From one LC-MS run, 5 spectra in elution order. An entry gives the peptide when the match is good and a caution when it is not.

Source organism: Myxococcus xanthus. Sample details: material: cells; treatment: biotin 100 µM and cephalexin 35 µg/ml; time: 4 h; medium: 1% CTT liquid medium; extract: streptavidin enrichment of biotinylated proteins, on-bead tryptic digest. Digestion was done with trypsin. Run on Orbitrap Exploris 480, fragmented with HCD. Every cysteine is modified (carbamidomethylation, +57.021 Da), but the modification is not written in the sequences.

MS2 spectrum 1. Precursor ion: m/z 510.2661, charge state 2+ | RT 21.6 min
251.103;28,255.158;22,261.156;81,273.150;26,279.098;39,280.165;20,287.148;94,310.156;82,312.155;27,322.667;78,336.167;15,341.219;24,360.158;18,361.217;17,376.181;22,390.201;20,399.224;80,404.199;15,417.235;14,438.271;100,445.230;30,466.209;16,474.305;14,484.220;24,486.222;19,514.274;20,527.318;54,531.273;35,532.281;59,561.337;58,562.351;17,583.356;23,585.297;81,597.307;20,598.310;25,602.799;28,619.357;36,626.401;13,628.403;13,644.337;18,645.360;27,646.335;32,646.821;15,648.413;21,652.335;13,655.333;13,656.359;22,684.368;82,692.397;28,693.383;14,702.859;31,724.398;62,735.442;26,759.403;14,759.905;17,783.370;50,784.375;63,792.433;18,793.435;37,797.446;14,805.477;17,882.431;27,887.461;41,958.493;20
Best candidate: no reliable match
Seems to contain ions of: HVAHQAYYSLVSR (3+, m/z 510.93): y(3) (361.217); b(4) (445.230); y(4) (474.305); y(5) (561.337); y(6) (724.398); y(7) (887.461); y(8) (958.493)

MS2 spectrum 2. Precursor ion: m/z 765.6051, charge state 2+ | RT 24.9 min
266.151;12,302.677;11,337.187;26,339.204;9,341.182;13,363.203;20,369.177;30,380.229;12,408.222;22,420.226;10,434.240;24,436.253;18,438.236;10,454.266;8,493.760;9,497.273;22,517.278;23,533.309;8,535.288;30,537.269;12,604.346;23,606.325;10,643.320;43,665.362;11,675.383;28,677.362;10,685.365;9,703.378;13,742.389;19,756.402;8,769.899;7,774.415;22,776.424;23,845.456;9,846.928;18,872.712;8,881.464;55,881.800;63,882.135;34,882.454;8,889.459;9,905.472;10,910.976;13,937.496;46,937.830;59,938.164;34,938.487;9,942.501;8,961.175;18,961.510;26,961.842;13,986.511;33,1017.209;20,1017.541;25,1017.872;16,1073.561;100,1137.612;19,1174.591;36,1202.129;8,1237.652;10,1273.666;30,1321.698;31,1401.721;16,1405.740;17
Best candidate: no reliable match
Seems to contain ions of: VAAPPPAATPAAPAPAAEKPVEKPGHQVTSPFVGTFYR (5+, m/z 765.81): b(4) (339.204); b(5) (436.253); b(6) (533.309); b(7) (604.346); y(5) (643.320); b(8) (675.383); y(6) (742.389); y(7) (889.459); y(8) (986.511); y(10) (1174.591); y(12) (1401.721)

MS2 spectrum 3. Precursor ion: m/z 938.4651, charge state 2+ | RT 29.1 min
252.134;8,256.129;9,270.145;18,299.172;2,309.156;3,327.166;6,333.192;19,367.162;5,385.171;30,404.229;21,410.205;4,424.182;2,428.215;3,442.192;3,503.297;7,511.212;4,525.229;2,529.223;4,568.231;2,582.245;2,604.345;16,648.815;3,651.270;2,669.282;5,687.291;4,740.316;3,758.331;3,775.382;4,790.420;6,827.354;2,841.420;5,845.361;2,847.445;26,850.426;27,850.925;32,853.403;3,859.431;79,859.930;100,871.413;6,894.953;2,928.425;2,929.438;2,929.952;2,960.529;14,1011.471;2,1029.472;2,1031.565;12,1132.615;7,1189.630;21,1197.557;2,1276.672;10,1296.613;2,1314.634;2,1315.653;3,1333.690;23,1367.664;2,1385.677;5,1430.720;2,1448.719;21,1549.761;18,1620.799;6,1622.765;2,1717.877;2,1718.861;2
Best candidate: unidentified

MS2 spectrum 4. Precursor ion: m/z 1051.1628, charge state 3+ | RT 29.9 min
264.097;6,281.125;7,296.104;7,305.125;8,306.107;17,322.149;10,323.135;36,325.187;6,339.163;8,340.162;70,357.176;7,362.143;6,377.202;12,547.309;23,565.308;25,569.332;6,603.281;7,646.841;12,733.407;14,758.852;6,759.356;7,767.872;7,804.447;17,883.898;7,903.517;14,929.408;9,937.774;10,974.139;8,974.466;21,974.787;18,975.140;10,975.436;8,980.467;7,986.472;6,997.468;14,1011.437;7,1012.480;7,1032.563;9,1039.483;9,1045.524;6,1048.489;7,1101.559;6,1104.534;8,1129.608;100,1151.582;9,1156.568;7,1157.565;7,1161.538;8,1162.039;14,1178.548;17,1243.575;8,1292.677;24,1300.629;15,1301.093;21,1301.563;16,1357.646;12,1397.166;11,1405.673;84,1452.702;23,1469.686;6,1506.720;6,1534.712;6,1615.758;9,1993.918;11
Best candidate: no confident match

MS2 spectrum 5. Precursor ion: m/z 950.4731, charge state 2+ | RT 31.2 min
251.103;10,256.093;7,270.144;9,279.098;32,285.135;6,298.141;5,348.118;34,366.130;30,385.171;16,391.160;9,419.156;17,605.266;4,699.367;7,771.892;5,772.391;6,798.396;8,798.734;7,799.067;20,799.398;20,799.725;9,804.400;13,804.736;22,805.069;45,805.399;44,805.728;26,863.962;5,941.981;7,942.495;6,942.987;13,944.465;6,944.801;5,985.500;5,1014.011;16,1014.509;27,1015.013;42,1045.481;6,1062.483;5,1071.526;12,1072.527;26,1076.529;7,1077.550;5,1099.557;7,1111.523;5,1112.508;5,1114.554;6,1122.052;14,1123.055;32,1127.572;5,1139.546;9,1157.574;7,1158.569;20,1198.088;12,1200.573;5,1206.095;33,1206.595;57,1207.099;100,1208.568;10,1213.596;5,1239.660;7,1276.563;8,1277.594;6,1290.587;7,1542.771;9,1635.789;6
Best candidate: no peptide assigned